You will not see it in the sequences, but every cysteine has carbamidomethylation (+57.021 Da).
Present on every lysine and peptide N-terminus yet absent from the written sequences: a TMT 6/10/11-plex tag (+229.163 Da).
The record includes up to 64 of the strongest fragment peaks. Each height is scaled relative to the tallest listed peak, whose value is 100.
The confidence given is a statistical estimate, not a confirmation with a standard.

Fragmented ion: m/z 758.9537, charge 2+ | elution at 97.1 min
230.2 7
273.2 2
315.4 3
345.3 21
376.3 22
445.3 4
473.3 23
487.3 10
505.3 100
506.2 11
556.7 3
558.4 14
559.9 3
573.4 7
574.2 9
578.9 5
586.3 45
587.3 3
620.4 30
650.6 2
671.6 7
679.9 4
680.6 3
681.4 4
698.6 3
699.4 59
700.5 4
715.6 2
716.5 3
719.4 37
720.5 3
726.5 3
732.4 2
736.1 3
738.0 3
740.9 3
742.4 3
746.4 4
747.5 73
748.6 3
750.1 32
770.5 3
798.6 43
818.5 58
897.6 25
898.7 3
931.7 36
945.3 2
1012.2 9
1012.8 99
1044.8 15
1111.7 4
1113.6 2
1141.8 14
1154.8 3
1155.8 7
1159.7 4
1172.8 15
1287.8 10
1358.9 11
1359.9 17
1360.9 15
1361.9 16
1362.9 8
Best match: DQLIVVDEK
Match confidence: 99%
Theoretical neutral mass: 1515.8914 Da
Error: +1.0 ppm
Matched intensity: 75%
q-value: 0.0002
Source protein: Zinc finger protein (PAPYR_435, A0ABQ8UVP6)
Position in protein: 344-352
Taxon: Paratrimastix pyriformis
What each peak is:
230.2 7 none
273.2 2 none
315.4 3 none
345.3 21 b(1)
376.3 22 y(1)
445.3 4 a(2)
473.3 23 b(2)
487.3 10 y(2)-H2O
505.3 100 y(2)
506.2 11 y(2) iso1
556.7 3 none
558.4 14 a(3)
559.9 3 none
573.4 7 none
574.2 9 none
578.9 5 none
586.3 45 b(3)
587.3 3 b(3) iso1
620.4 30 y(3)
650.6 2 none
671.6 7 a(4)
679.9 4 none
680.6 3 none
681.4 4 b(4)-H2O
698.6 3 none
699.4 59 b(4)
700.5 4 b(4) iso1
715.6 2 none
716.5 3 none
719.4 37 y(4)
720.5 3 y(4) iso1
726.5 3 none
732.4 2 none
736.1 3 none
738.0 3 none
740.9 3 none
742.4 3 none
746.4 4 none
747.5 73 none
748.6 3 none
750.1 32 p-H2O^2
770.5 3 none
798.6 43 b(5)
818.5 58 y(5)
897.6 25 b(6)
898.7 3 b(6) iso1
931.7 36 y(6)
945.3 2 none
1012.2 9 none
1012.8 99 b(7)
1044.8 15 y(7)
1111.7 4 none
1113.6 2 none
1141.8 14 b(8)
1154.8 3 y(8)-H2O
1155.8 7 y(8)-NH3
1159.7 4 none
1172.8 15 y(8)
1287.8 10 none
1358.9 11 none
1359.9 17 none
1360.9 15 none
1361.9 16 none
1362.9 8 none

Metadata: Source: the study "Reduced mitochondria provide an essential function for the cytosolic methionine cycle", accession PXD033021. Organism: Paratrimastix pyriformis. Digested with trypsin. Fragmentation by CID; spectra measured on Orbitrap Fusion. The fragment scans are low resolution (about ±0.5 m/z).